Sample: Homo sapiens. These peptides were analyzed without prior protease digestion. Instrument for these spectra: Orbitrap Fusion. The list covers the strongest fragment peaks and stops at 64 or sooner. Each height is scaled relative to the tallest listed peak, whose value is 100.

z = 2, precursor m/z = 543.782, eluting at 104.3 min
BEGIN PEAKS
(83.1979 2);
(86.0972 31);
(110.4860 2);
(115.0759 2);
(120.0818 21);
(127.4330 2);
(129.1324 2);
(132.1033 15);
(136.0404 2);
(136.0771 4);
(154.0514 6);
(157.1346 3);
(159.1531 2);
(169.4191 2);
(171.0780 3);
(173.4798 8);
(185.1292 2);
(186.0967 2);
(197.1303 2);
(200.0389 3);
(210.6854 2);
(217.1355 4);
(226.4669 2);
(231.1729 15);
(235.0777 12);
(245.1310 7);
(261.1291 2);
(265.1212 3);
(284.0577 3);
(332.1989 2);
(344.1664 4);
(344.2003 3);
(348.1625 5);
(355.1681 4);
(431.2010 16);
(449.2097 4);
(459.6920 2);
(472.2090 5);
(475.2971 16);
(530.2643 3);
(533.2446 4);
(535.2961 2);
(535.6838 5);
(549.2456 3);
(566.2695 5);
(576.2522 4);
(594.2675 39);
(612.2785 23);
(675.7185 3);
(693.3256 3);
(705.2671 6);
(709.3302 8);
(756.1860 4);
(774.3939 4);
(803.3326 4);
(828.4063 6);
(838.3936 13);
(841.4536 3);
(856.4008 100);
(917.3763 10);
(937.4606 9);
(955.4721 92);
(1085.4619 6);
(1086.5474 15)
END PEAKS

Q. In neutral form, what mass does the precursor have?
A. From (m/z − 1.00728) × 2 we get 1085.549 Da.

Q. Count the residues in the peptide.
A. Number of residues: 9.

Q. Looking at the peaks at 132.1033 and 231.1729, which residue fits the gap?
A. The difference is 99.0696, which corresponds to valine (V), residue mass 99.0684.

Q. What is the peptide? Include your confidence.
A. SM(ox)LTYPFVL (confidence 99%)

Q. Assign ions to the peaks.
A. 132.1033 y1, 231.1729 y2, 475.2971 y4, 235.0777 b2, 348.1625 b3, 449.2097 b4, 612.2785 b5, 709.3302 b6, 856.4008 b7, 955.4721 b8, 171.0780 b2-CH4SO, 431.2010 b4-H2O, 594.2675 b5-H2O, 838.3936 b7-H2O, 937.4606 b8-H2O, 828.4063 a7, 217.1355 PF-CO internal, 245.1310 PF internal, 261.1291 M(ox)L internal, 265.1212 TY internal, 344.2003 PFV internal, 86.0972 immonium L/I, 120.0818 immonium F, 136.0771 immonium Y

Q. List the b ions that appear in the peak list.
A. b2, b3, b4, b5, b6, b7 and b8.

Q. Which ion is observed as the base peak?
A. Ion b7 is the peak at m/z 856.4008: the first 7 residues (SMLTYPF), charge 1+.

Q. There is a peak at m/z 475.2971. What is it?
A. The ion at m/z 475.2971 is y4, corresponding to the last 4 residues (PFVL), charge 1+.